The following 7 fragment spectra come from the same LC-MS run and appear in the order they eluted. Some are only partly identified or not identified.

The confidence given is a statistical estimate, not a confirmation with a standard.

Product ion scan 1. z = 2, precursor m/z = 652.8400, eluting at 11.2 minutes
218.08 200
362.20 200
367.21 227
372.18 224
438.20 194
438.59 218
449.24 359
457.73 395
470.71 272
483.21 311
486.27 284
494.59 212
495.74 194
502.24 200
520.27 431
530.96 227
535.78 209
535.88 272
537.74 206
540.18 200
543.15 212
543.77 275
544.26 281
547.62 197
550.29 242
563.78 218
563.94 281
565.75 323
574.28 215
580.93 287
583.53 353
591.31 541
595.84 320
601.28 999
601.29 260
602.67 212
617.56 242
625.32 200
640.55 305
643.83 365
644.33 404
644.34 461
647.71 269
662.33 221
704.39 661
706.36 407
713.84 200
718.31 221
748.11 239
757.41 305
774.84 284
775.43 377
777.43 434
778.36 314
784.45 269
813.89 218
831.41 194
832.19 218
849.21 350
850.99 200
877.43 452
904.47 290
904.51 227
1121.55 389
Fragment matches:
362.20	y3 +KQS
520.27	y5 +AS
591.31	y6 +A
704.39	y7 +I
775.43	y8 +A
904.47	y9 +E
601.28	b6
574.28	y6-NH3
757.41	y8-H2O
643.83	parent-H2O(2+)
644.33	parent-NH3(2+)
644.34	parent-H2O(2+) 13C
Rank 1: LASEEAIAASKQS
Match confidence: confident, 99%
Modified residues: none
Chemical formula: C54H93N15O22
Mass error: +2.7 ppm
Matched intensity: 28%
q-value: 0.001
Measured neutral mass: 1303.665 Da
Order not shown by the fragments: L1-E4, A9-S10, K11-S13

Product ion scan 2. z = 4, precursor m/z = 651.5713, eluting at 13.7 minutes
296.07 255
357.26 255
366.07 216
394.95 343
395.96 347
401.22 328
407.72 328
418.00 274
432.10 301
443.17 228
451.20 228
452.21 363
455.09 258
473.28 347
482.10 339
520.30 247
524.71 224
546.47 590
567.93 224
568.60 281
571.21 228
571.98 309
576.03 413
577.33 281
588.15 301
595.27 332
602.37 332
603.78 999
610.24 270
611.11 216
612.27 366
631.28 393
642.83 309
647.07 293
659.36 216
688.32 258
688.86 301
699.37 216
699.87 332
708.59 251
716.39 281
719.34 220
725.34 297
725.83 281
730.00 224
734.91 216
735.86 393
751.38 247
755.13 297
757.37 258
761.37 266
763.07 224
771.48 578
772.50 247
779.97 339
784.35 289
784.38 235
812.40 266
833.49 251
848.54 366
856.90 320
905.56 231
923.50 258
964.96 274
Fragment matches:
473.28	y5
771.48	y8 +GIK
520.30	y10(2+) +HM
699.37	y14(2+)
603.78	b10(2+)
567.93	b15(3+)
812.40	y16-H2O(2+)
595.27	b10-NH3(2+)
647.07	parent-H2O(4+)
699.87	y14(2+) 13C
Rank 1: RERFSQSAEDPSSSHMGIKIRAGG
Match confidence: tentative, 60%
Measured neutral mass: 2602.256 Da

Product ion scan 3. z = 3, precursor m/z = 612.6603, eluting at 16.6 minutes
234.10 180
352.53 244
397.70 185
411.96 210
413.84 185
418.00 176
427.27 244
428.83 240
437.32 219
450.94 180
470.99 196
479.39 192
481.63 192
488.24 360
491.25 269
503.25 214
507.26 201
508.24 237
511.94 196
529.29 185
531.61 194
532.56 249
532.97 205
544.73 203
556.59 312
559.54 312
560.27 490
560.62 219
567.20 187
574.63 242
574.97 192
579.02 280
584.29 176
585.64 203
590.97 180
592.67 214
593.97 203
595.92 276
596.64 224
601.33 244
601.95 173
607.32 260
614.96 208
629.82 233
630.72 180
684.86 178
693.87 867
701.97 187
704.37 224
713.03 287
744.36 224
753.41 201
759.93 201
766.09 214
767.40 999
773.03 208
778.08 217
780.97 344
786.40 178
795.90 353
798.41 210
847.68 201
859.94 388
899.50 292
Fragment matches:
427.27	b4
601.33	b6 +SS
786.40	b8 +GQ
899.50	b9 +L
693.87	b15(2+)
767.40	b16(2+) +F
795.90	b17(2+) +G
859.94	b18(2+) +Q
684.86	b15-H2O(2+)
Rank 1: GQLKSSGQLKSGGSAFGQV
Match confidence: fairly confident, 90%
Modified residues: none
Chemical formula: C78H130N24O27
Mass error: +2.9 ppm
Matched intensity: 23%
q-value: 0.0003
Measured neutral mass: 1834.959 Da
Order not shown by the fragments: G1-K4, G7-Q8, K10-A15

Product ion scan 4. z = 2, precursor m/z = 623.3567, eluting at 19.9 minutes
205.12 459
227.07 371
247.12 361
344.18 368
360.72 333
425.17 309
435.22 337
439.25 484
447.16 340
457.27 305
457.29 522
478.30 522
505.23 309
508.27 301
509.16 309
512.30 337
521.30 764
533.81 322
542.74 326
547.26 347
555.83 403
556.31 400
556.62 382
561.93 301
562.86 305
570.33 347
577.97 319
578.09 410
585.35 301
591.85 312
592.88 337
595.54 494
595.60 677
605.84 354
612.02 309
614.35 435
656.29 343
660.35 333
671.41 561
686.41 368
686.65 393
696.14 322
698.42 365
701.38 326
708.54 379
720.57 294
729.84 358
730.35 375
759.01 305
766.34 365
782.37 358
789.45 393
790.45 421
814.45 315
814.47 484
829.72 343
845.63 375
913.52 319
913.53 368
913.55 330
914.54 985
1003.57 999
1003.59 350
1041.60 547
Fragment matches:
205.12	y2 +SV
789.45	y7
1003.57	y9 +TL
344.18	b3 +LET
457.27	b4 +L
585.35	b5 +K
686.41	b6 +T
814.47	b7 +Q
913.53	b8 +V
1041.60	b9 +Q
521.30	b9(2+)
439.25	b4-H2O
512.30	b9-H2O(2+)
556.31	b10-NH3(2+)
614.35	parent-H2O(2+)
Rank 1: LETLKTQVQSV
Match confidence: confident, 99%
Modified residues: none
Chemical formula: C54H96N14O19
Mass error: +1.0 ppm
Matched intensity: 28%
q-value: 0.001
Measured neutral mass: 1244.699 Da
Order not shown by the fragments: L1-E2, S10-V11

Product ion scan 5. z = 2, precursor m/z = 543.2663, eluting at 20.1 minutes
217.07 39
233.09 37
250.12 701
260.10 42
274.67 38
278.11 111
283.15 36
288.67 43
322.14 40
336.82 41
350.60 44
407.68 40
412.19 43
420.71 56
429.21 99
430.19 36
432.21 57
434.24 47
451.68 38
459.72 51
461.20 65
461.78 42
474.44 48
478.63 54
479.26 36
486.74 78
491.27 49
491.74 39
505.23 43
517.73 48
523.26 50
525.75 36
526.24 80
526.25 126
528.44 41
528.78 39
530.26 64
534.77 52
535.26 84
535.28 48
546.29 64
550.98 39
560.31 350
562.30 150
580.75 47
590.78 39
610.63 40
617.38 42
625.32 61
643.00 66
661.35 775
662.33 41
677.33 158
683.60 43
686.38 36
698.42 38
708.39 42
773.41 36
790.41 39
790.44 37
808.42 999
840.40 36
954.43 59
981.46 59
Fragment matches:
432.21	y5
560.31	y6 +K
661.35	y7 +T
808.42	y8 +F
526.24	b4
954.43	b9
790.41	y8-H2O
250.12	a2
412.19	YFT internal
434.24	FTKG internal
Rank 1: NYFTKGGADL
Match confidence: confident, 99%
Modified residues: none
Chemical formula: C49H72N12O16
Mass error: -0.8 ppm
Matched intensity: 52%
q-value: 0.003
Measured neutral mass: 1084.518 Da
Order not shown by the fragments: N1-Y2, G6-D9

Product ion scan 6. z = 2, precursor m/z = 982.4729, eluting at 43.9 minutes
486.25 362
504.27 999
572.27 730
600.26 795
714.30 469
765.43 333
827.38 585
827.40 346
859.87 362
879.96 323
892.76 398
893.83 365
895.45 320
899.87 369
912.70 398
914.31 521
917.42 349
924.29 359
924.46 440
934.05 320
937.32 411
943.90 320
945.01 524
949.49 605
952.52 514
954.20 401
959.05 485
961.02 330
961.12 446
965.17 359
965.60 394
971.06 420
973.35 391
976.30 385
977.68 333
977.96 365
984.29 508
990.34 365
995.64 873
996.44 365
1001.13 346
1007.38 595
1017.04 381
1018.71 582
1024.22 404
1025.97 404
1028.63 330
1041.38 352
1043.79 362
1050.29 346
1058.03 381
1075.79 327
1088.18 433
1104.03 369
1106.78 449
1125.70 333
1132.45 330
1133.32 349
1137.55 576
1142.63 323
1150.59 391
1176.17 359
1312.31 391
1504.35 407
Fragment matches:
504.27	y4
895.45	y7 +MFI
1137.55	y10 +GNA
600.26	b5
714.30	b6 +N
827.38	b7 +I
486.25	y4-H2O
572.27	a5
Rank 1: DQDQINIGNAMFIEKDL
Match confidence: fairly confident, 90%
Modified residues: none
Chemical formula: C84H134N22O30S
Mass error: -2.3 ppm
Matched intensity: 18%
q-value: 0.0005
Measured neutral mass: 1962.931 Da
Order not shown by the fragments: D1-I5, G8-A10, M11-I13, E14-L17

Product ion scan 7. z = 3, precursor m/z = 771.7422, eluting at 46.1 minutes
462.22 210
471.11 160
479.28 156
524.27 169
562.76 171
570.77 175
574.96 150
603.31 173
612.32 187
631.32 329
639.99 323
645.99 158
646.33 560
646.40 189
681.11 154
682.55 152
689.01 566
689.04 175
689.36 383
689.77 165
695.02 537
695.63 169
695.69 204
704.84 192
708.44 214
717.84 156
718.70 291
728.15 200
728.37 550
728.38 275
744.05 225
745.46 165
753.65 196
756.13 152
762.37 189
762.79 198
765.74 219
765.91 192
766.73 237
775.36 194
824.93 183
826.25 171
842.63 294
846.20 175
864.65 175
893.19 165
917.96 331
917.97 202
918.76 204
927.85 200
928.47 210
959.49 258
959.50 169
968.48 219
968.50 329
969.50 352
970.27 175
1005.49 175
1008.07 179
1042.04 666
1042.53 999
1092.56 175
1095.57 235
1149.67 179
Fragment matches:
479.28	y4
462.22	b11(2+)
917.97	b19(2+)
968.48	b20(2+) +T
1042.04	b21(2+) +F
717.84	b16-H2O(2+)
959.49	b20-H2O(2+)
765.74	parent-H2O(3+)
Rank 1: ASAAKGDHGGAGANTWRLLTFVL
Match confidence: tentative, 60%
Measured neutral mass: 2312.205 Da

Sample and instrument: Sample origin: Mus musculus. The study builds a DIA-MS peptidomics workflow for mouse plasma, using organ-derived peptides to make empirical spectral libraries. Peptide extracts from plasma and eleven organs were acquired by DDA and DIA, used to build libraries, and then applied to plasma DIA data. Sample conditions: material: muscle; extract: endogenous peptide extract. Prep note: protease digestion skipped. MS used: timsTOF HT.